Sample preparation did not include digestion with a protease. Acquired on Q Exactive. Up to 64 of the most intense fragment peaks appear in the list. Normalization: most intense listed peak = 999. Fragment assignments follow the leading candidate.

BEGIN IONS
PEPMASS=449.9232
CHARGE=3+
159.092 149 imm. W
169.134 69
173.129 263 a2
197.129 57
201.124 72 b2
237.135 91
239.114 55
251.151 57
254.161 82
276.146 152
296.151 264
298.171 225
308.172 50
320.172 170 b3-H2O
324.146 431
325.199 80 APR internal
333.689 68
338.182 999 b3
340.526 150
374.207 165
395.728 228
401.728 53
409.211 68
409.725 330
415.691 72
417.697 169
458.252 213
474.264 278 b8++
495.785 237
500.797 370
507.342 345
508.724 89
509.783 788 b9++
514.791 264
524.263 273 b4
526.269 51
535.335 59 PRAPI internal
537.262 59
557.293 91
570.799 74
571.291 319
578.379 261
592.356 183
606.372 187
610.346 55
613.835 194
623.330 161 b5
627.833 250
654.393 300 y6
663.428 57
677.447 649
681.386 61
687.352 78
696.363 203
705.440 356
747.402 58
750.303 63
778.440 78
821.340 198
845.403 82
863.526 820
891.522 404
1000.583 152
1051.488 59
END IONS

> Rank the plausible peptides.
TVHWVAPRAPIT (99%)

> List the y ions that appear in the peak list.
y6.

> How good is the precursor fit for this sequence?
Theoretical m/z = 449.9226, thus error = +1.4 ppm.

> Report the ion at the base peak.
mz=338.182; ion=b3; description=the first 3 residues (TVH), charge 1+

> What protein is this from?
Fibronectin (Fn1, P11276, Mus musculus), residues 1465 to 1476.